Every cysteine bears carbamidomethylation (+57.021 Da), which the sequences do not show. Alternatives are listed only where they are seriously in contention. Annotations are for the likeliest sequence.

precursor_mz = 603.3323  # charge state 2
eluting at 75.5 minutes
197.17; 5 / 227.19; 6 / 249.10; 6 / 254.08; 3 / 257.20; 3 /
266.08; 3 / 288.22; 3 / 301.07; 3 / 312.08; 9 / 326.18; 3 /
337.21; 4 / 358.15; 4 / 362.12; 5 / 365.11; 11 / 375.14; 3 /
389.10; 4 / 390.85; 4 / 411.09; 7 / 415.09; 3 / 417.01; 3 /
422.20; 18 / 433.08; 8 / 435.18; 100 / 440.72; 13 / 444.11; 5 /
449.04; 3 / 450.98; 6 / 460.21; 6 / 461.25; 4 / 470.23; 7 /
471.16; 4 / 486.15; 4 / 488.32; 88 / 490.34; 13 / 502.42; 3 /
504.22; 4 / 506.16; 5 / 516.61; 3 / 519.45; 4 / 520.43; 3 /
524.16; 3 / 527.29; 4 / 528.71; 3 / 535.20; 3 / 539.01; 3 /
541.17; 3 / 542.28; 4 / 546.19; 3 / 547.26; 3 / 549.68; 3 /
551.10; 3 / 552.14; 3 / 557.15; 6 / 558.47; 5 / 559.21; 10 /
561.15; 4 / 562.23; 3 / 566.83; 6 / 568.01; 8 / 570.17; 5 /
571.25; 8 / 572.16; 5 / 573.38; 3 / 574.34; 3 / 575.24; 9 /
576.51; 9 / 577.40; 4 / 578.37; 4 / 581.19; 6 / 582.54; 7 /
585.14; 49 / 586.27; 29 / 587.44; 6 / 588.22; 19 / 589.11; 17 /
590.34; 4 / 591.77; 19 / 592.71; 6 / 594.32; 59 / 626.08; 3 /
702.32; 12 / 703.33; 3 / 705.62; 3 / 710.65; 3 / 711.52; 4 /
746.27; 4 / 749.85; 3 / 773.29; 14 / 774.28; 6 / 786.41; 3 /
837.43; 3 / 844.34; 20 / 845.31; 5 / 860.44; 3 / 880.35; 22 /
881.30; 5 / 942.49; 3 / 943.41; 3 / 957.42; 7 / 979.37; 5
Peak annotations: 389.10 is y3+ +TLR, 460.21 is y4+ +A, 702.32 is y6+ +LE, 773.29 is y7+ +A, 844.34 is y8+ +A, 957.42 is y9+ +L, 362.12 is b3+ +M(ox)TL, 433.08 is b4+ +A, 746.27 is b7+ +ALE, 571.25 is y5-H2O+, 415.09 is b4-H2O+, 486.15 is b5-H2O+, 594.32 is p-H2O++, 703.33 is y6+ isotope, 774.28 is y7+ isotope, 845.31 is y8+ isotope
Proposed peptides: {"M(ox)TLAALEATLR": "near certain"}
Formula: C51H92N14O17S | Theoretical neutral mass: 1204.6486 Da | Matched intensity: 19% | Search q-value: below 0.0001 | Protein: L-seryl-tRNA(Sec) selenium transferase (selA, P0A822) | Location: 329-339 | Order not fixed by the main ion series: M1-T2, L6-E7, T9-R11

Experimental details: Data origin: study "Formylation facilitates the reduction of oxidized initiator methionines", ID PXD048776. The biological source of the sample is Escherichia coli. Digest: trypsin. Fragmentation mode: CID. Fragment m/z values are accurate only to about 0.5.